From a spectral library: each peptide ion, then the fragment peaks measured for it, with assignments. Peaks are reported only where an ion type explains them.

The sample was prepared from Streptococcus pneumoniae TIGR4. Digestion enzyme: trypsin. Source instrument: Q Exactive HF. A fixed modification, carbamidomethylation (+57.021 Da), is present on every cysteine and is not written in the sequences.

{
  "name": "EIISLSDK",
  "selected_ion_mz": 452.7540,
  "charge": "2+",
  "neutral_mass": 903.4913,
  "ms2": {"84.08": [11, "imm K-NH3"], "86.10": [100, "imm L/I"], "88.04": [10, "imm D"], "129.10": [14, "y1-H2O"], "147.11": [17, "y1"], "215.14": [31, "a2"], "243.14": [9, "b2"], "262.14": [12, "y2"], "349.17": [23, "y3"], "462.25": [10, "y4"], "549.28": [27, "y5"]}
}
Probability correct: 0.99

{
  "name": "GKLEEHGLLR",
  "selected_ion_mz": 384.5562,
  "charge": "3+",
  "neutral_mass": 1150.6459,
  "ms2": {"84.08": [73, "imm K-NH3"], "86.10": [100, "imm L/I"], "110.07": [66, "imm H"], "141.10": [9, "b3-H2O 2+"], "169.10": [15, "b2-NH3"], "175.12": [42, "y1"], "186.12": [20, "b2"], "215.14": [27, "internal-LE-CO"], "243.13": [20, "internal-LE"], "288.20": [9, "y2"], "298.19": [31, "y5 2+"], "353.71": [13, "y6-H2O 2+"], "401.29": [10, "y3"], "418.22": [20, "y7-H2O 2+"], "458.31": [88, "y4"], "595.36": [29, "y5"], "724.41": [24, "y6"]}
}
Probability correct: 0.99